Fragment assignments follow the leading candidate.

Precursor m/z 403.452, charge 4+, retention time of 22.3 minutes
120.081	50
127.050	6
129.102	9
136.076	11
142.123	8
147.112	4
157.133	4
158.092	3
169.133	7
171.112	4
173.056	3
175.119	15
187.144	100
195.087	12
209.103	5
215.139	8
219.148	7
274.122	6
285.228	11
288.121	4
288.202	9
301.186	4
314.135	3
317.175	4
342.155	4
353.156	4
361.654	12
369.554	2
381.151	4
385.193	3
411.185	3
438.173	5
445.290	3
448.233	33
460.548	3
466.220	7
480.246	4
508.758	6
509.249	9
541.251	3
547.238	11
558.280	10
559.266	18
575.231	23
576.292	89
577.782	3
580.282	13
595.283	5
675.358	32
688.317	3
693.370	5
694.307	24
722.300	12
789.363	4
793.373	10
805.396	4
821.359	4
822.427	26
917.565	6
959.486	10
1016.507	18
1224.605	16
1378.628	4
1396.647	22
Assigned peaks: [(175.12, "y1+"), (288.20, "y2+"), (448.23, "y3+"), (576.29, "y4+"), (675.36, "y5+"), (822.43, "y6+"), (959.49, "y7+"), (480.25, "y7++"), (1016.51, "y8+"), (508.76, "y8++"), (385.19, "y9+++"), (1224.61, "y10+"), (1396.65, "y12+"), (466.22, "y12+++"), (215.14, "b2+"), (595.28, "b6+"), (789.36, "b8+"), (158.09, "y1-NH3+"), (558.28, "y4-H2O+"), (559.27, "y4-NH3+"), (805.40, "y6-NH3+"), (509.25, "b10-H2O++"), (187.14, "a2+"), (171.11, "internal-IG"), (173.06, "internal-GD"), (195.09, "internal-HG"), (209.10, "internal-AH"), (274.12, "internal-C(cam)I"), (342.16, "internal-GHF"), (381.15, "internal-GDAH"), (120.08, "imm(F)")]
Putative IDs:
#1 TIGDAHGHFVQC(cam)IR [high]
Calculated mass: 1609.7783 Da
Share of listed intensity explained: 70%
Cleavages seen: 11 of 13
Protein's organism: Sordaria macrospora
Order not fixed by the main ion series: T1-I2, G3-D4

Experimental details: The specimen is from Sordaria macrospora. Conditions of this sample: strain: R19027 (wild type); genotype: wild type; genome: PRJNA391581; material: mycelium; time: 7 days; medium: BMM liquid medium; method: trypsin digestion, pH 8. Proteolysis was carried out with trypsin.